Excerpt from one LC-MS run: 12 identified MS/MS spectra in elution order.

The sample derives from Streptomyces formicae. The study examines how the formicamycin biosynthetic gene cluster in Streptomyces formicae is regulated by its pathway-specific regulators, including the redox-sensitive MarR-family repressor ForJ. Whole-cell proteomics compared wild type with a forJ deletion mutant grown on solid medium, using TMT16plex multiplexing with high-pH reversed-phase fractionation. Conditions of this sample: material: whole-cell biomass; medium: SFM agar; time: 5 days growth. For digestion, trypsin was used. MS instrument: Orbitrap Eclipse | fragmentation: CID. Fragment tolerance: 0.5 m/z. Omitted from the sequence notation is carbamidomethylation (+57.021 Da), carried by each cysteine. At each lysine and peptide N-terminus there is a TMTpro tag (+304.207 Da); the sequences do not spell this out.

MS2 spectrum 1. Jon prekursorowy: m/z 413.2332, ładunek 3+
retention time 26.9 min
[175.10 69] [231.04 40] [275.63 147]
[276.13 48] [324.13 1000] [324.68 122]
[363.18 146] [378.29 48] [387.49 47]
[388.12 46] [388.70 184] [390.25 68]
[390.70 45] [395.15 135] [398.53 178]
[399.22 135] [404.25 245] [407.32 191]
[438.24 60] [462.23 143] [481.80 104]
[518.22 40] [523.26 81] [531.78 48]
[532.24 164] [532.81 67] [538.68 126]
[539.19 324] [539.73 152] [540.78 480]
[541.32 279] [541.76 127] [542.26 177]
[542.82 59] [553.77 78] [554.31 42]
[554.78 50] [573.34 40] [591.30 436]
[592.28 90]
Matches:
  RADEVSTR (confidence 99%)
Interpreted peaks:
[175.10 69](y1) [231.04 40](?) [275.63 147](?)
[276.13 48](y2) [324.13 1000](b3++) [324.68 122](?)
[363.18 146](y3) [378.29 48](?) [387.49 47](?)
[388.12 46](?) [388.70 184](b4++) [390.25 68](?)
[390.70 45](?) [395.15 135](?) [398.53 178](?)
[399.22 135](?) [404.25 245](?) [407.32 191](precursor-H2O+++)
[438.24 60](b5++) [462.23 143](y4) [481.80 104](b6++)
[518.22 40](?) [523.26 81](b7-H2O++) [531.78 48](?)
[532.24 164](b2 or b7++) [532.81 67](?) [538.68 126](?)
[539.19 324](?) [539.73 152](?) [540.78 480](?)
[541.32 279](?) [541.76 127](?) [542.26 177](?)
[542.82 59](?) [553.77 78](?) [554.31 42](?)
[554.78 50](?) [573.34 40](?) [591.30 436](y5)
[592.28 90](y5 isotope)

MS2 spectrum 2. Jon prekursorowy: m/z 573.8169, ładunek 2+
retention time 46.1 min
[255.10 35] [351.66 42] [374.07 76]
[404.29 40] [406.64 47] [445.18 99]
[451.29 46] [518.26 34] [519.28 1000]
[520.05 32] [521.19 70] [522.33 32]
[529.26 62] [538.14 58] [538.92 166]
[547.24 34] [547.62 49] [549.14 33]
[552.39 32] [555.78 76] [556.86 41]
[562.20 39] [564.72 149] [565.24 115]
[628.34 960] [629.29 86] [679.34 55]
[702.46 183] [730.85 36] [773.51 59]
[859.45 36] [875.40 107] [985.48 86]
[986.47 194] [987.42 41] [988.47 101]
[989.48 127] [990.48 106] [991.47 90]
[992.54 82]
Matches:
  VDCPVPR (confidence 95%)
Interpreted peaks:
[255.10 35](y2-NH3) [351.66 42](?) [374.07 76](?)
[404.29 40](b1) [406.64 47](?) [445.18 99](?)
[451.29 46](y4-NH3) [518.26 34](?) [519.28 1000](b2)
[520.05 32](?) [521.19 70](?) [522.33 32](?)
[529.26 62](?) [538.14 58](?) [538.92 166](?)
[547.24 34](?) [547.62 49](?) [549.14 33](?)
[552.39 32](?) [555.78 76](?) [556.86 41](?)
[562.20 39](?) [564.72 149](precursor-H2O++) [565.24 115](?)
[628.34 960](y5) [629.29 86](y5 isotope) [679.34 55](b3)
[702.46 183](?) [730.85 36](?) [773.51 59](?)
[859.45 36](?) [875.40 107](b5) [985.48 86](?)
[986.47 194](?) [987.42 41](?) [988.47 101](?)
[989.48 127](?) [990.48 106](?) [991.47 90](?)
[992.54 82](?)

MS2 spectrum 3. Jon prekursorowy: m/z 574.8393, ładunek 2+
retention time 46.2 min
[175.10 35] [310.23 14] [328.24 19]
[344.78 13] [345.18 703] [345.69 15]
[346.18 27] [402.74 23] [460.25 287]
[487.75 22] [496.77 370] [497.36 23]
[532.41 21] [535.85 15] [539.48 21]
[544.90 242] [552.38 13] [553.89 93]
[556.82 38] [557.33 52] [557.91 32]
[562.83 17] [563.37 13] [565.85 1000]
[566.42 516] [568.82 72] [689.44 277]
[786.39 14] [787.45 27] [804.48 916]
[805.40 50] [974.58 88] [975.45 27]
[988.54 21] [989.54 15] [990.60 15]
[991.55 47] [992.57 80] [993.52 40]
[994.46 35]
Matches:
  LRDDLGR (confidence 90%)
Interpreted peaks:
[175.10 35](y1) [310.23 14](?) [328.24 19](?)
[344.78 13](?) [345.18 703](y3) [345.69 15](?)
[346.18 27](?) [402.74 23](b4++) [460.25 287](y4)
[487.75 22](b6++) [496.77 370](?) [497.36 23](?)
[532.41 21](?) [535.85 15](?) [539.48 21](?)
[544.90 242](?) [552.38 13](?) [553.89 93](?)
[556.82 38](?) [557.33 52](?) [557.91 32](?)
[562.83 17](?) [563.37 13](?) [565.85 1000](precursor-H2O++)
[566.42 516](?) [568.82 72](?) [689.44 277](b3)
[786.39 14](?) [787.45 27](b4-NH3) [804.48 916](b4)
[805.40 50](b4 isotope) [974.58 88](b6) [975.45 27](b6 isotope)
[988.54 21](?) [989.54 15](?) [990.60 15](?)
[991.55 47](?) [992.57 80](?) [993.52 40](?)
[994.46 35](?)

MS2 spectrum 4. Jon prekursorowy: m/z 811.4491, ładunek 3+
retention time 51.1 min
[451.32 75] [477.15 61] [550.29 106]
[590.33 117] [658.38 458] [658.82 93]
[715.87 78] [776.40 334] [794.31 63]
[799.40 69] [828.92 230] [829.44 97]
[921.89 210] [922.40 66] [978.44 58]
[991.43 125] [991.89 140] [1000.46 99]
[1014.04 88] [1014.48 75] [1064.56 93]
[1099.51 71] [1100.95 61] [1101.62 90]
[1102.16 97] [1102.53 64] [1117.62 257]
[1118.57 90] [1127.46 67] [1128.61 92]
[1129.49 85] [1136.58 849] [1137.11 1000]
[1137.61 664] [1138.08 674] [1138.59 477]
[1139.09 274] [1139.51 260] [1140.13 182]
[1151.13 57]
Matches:
  TALGEPEDSESEKK (confidence 99%)
Interpreted peaks:
[451.32 75](y1) [477.15 61](b2) [550.29 106](b8-H2O++ or y4++)
[590.33 117](b3) [658.38 458](b10-H2O++ or y6++) [658.82 93](?)
[715.87 78](y7++) [776.40 334](b5) [794.31 63](?)
[799.40 69](?) [828.92 230](y9++) [829.44 97](?)
[921.89 210](y11++) [922.40 66](?) [978.44 58](y12++)
[991.43 125](?) [991.89 140](b13++) [1000.46 99](?)
[1014.04 88](y13++) [1014.48 75](?) [1064.56 93](?)
[1099.51 71](?) [1100.95 61](?) [1101.62 90](?)
[1102.16 97](?) [1102.53 64](?) [1117.62 257](b8)
[1118.57 90](b8 isotope) [1127.46 67](?) [1128.61 92](?)
[1129.49 85](?) [1136.58 849](?) [1137.11 1000](?)
[1137.61 664](?) [1138.08 674](?) [1138.59 477](?)
[1139.09 274](?) [1139.51 260](?) [1140.13 182](?)
[1151.13 57](?)

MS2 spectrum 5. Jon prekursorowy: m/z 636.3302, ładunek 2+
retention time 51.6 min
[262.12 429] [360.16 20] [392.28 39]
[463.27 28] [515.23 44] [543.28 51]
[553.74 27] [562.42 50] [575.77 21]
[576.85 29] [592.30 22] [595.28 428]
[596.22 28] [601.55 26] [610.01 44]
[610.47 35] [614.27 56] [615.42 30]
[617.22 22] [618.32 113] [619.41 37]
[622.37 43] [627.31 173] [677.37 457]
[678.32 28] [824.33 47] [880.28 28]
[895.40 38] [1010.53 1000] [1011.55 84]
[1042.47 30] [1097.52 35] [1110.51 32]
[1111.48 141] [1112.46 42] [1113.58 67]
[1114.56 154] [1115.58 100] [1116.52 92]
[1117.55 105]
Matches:
  SAVDFADSR (confidence 99%)
Interpreted peaks:
[262.12 429](y2) [360.16 20](y3-NH3) [392.28 39](b1)
[463.27 28](b2) [515.23 44](?) [543.28 51](?)
[553.74 27](?) [562.42 50](b3) [575.77 21](?)
[576.85 29](?) [592.30 22](?) [595.28 428](y5)
[596.22 28](y5 isotope) [601.55 26](?) [610.01 44](?)
[610.47 35](?) [614.27 56](?) [615.42 30](?)
[617.22 22](?) [618.32 113](?) [619.41 37](?)
[622.37 43](?) [627.31 173](precursor-H2O++) [677.37 457](b4)
[678.32 28](b4 isotope) [824.33 47](b5) [880.28 28](y8)
[895.40 38](b6) [1010.53 1000](b7) [1011.55 84](b7 isotope)
[1042.47 30](?) [1097.52 35](b8) [1110.51 32](?)
[1111.48 141](?) [1112.46 42](?) [1113.58 67](?)
[1114.56 154](?) [1115.58 100](?) [1116.52 92](?)
[1117.55 105](?)

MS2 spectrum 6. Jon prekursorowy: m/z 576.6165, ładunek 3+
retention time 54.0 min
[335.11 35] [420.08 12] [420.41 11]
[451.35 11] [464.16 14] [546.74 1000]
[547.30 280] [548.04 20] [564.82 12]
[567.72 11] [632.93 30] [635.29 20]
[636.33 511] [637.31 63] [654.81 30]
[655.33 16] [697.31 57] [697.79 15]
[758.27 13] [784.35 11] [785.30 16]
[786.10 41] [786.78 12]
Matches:
  DTDPFLRDECR (confidence 90%)
Interpreted peaks:
[335.11 35](y2) [420.08 12](?) [420.41 11](?)
[451.35 11](?) [464.16 14](?) [546.74 1000](y8++)
[547.30 280](?) [548.04 20](?) [564.82 12](?)
[567.72 11](?) [632.93 30](b8++) [635.29 20](?)
[636.33 511](b3) [637.31 63](b3 isotope) [654.81 30](y10++)
[655.33 16](?) [697.31 57](b9++) [697.79 15](?)
[758.27 13](?) [784.35 11](?) [785.30 16](?)
[786.10 41](?) [786.78 12](?)

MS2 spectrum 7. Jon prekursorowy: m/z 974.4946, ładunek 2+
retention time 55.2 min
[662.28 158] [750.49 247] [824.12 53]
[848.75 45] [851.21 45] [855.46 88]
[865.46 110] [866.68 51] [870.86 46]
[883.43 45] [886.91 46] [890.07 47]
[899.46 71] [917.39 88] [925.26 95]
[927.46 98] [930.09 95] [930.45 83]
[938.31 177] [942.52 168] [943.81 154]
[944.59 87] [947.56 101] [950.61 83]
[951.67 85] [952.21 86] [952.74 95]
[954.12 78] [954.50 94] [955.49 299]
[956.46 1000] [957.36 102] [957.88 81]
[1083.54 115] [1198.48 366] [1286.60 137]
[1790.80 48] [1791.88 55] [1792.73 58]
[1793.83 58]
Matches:
  ELDYEEDGGGQK (confidence 90%)
Interpreted peaks:
[662.28 158](b3) [750.49 247](y5) [824.12 53](?)
[848.75 45](?) [851.21 45](?) [855.46 88](?)
[865.46 110](y6) [866.68 51](?) [870.86 46](?)
[883.43 45](?) [886.91 46](?) [890.07 47](?)
[899.46 71](?) [917.39 88](?) [925.26 95](?)
[927.46 98](?) [930.09 95](?) [930.45 83](?)
[938.31 177](?) [942.52 168](?) [943.81 154](?)
[944.59 87](?) [947.56 101](?) [950.61 83](?)
[951.67 85](?) [952.21 86](?) [952.74 95](?)
[954.12 78](?) [954.50 94](b5) [955.49 299](?)
[956.46 1000](?) [957.36 102](?) [957.88 81](?)
[1083.54 115](b6) [1198.48 366](b7) [1286.60 137](y9)
[1790.80 48](?) [1791.88 55](?) [1792.73 58](?)
[1793.83 58](?)

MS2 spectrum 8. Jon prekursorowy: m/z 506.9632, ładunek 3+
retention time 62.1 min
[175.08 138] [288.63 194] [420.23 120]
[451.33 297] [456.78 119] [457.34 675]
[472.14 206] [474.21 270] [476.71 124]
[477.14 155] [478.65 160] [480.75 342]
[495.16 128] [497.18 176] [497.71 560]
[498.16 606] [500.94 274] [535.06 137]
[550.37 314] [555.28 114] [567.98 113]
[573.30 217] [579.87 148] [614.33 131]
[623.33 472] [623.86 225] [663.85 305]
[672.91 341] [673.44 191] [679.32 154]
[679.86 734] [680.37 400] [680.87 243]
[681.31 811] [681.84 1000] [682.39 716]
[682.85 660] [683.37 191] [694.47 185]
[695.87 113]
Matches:
  DRPCLVLSVR (confidence 99%)
Interpreted peaks:
[175.08 138](y1) [288.63 194](b2++) [420.23 120](b1)
[451.33 297](?) [456.78 119](?) [457.34 675](?)
[472.14 206](y8++) [474.21 270](y4) [476.71 124](?)
[477.14 155](?) [478.65 160](?) [480.75 342](?)
[495.16 128](?) [497.18 176](?) [497.71 560](?)
[498.16 606](?) [500.94 274](precursor-H2O+++) [535.06 137](?)
[550.37 314](y9++) [555.28 114](?) [567.98 113](?)
[573.30 217](y5) [579.87 148](b7++) [614.33 131](b8-H2O++)
[623.33 472](b8++) [623.86 225](?) [663.85 305](?)
[672.91 341](b9++) [673.44 191](?) [679.32 154](?)
[679.86 734](?) [680.37 400](?) [680.87 243](?)
[681.31 811](?) [681.84 1000](?) [682.39 716](?)
[682.85 660](?) [683.37 191](?) [694.47 185](?)
[695.87 113](?)

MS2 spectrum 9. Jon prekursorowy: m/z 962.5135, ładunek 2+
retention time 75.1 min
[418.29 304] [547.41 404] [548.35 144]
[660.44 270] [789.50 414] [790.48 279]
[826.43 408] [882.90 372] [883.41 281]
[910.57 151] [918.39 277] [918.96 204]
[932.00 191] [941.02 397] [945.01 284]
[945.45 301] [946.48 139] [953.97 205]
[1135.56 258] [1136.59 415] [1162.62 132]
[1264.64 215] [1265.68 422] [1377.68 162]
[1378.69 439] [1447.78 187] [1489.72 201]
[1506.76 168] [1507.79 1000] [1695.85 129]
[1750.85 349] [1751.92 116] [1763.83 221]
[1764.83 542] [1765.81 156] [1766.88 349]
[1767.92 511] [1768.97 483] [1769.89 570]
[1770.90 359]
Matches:
  IEIEGDTVTLASTDR (confidence 90%)
Interpreted peaks:
[418.29 304](b1) [547.41 404](b2) [548.35 144](b2 isotope)
[660.44 270](b3) [789.50 414](b4) [790.48 279](?)
[826.43 408](?) [882.90 372](?) [883.41 281](?)
[910.57 151](?) [918.39 277](?) [918.96 204](?)
[932.00 191](?) [941.02 397](?) [945.01 284](?)
[945.45 301](?) [946.48 139](?) [953.97 205](?)
[1135.56 258](y11) [1136.59 415](?) [1162.62 132](?)
[1264.64 215](y12) [1265.68 422](?) [1377.68 162](y13)
[1378.69 439](?) [1447.78 187](?) [1489.72 201](y14-NH3)
[1506.76 168](y14) [1507.79 1000](?) [1695.85 129](?)
[1750.85 349](?) [1751.92 116](?) [1763.83 221](?)
[1764.83 542](?) [1765.81 156](?) [1766.88 349](?)
[1767.92 511](?) [1768.97 483](?) [1769.89 570](?)
[1770.90 359](?)

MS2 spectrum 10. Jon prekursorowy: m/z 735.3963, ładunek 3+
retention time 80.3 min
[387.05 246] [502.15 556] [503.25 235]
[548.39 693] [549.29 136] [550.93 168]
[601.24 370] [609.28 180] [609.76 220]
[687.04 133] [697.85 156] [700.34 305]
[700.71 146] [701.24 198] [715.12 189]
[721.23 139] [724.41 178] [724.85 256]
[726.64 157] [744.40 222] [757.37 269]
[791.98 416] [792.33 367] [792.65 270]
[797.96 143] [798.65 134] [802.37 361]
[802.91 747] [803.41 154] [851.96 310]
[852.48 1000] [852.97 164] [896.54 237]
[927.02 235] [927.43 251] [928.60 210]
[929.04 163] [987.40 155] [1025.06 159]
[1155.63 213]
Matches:
  GADLVGTSLVETGVVDPDR (confidence 90%)
Interpreted peaks:
[387.05 246](y3) [502.15 556](y4) [503.25 235](y4 isotope)
[548.39 693](b3) [549.29 136](b3 isotope) [550.93 168](b9-H2O++)
[601.24 370](y5) [609.28 180](b10++) [609.76 220](?)
[687.04 133](?) [697.85 156](?) [700.34 305](y6)
[700.71 146](?) [701.24 198](?) [715.12 189](?)
[721.23 139](?) [724.41 178](?) [724.85 256](b12++)
[726.64 157](?) [744.40 222](?) [757.37 269](y7)
[791.98 416](?) [792.33 367](?) [792.65 270](?)
[797.96 143](?) [798.65 134](?) [802.37 361](?)
[802.91 747](b14++) [803.41 154](?) [851.96 310](?)
[852.48 1000](b15++) [852.97 164](?) [896.54 237](?)
[927.02 235](?) [927.43 251](?) [928.60 210](?)
[929.04 163](?) [987.40 155](y9) [1025.06 159](?)
[1155.63 213](?)

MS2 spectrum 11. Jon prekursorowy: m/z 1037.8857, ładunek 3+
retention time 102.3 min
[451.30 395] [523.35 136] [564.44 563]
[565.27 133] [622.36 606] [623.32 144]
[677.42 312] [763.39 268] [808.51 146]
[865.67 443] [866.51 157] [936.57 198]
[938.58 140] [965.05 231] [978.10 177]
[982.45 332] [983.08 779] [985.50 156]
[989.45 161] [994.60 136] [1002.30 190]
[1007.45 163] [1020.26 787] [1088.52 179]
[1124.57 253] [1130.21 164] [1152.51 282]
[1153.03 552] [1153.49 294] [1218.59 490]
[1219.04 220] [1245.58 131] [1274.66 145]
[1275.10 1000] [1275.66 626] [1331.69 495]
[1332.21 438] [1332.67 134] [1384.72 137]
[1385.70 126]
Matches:
  AFVPGSDWGYSNTNYIVAGMIIK (confidence 90%)
Interpreted peaks:
[451.30 395](y1) [523.35 136](b2) [564.44 563](y2)
[565.27 133](y2 isotope) [622.36 606](b3) [623.32 144](b3 isotope)
[677.42 312](y3) [763.39 268](?) [808.51 146](y4)
[865.67 443](y5) [866.51 157](y5 isotope) [936.57 198](y6)
[938.58 140](?) [965.05 231](?) [978.10 177](?)
[982.45 332](b15++) [983.08 779](?) [985.50 156](?)
[989.45 161](?) [994.60 136](?) [1002.30 190](?)
[1007.45 163](?) [1020.26 787](?) [1088.52 179](b17++)
[1124.57 253](?) [1130.21 164](?) [1152.51 282](?)
[1153.03 552](b19++) [1153.49 294](?) [1218.59 490](?)
[1219.04 220](?) [1245.58 131](y20++) [1274.66 145](?)
[1275.10 1000](b21++) [1275.66 626](?) [1331.69 495](?)
[1332.21 438](?) [1332.67 134](?) [1384.72 137](b10)
[1385.70 126](b10 isotope)

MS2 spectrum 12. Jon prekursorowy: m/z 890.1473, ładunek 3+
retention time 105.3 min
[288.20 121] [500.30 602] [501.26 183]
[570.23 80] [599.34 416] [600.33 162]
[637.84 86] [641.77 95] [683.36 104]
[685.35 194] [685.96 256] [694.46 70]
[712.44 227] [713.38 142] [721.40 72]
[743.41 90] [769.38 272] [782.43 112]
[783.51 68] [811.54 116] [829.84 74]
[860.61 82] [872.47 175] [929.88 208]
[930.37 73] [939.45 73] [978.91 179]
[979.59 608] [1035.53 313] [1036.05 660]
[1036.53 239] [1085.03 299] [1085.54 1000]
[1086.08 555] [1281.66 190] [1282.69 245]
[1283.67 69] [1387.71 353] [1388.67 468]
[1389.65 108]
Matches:
  YWASVFDTLPASSGAVIVPDLR (confidence 90%)
Interpreted peaks:
[288.20 121](y2) [500.30 602](y4) [501.26 183](y4 isotope)
[570.23 80](?) [599.34 416](y5) [600.33 162](y5 isotope)
[637.84 86](b8++) [641.77 95](y13++) [683.36 104](?)
[685.35 194](?) [685.96 256](?) [694.46 70](y6-H2O)
[712.44 227](y6) [713.38 142](?) [721.40 72](?)
[743.41 90](?) [769.38 272](b11-H2O++) [782.43 112](?)
[783.51 68](?) [811.54 116](y7) [829.84 74](?)
[860.61 82](?) [872.47 175](?) [929.88 208](b15++)
[930.37 73](?) [939.45 73](y9) [978.91 179](b16++)
[979.59 608](?) [1035.53 313](?) [1036.05 660](b17++)
[1036.53 239](?) [1085.03 299](?) [1085.54 1000](b18++)
[1086.08 555](?) [1281.66 190](y13) [1282.69 245](?)
[1283.67 69](?) [1387.71 353](b9) [1388.67 468](?)
[1389.65 108](?)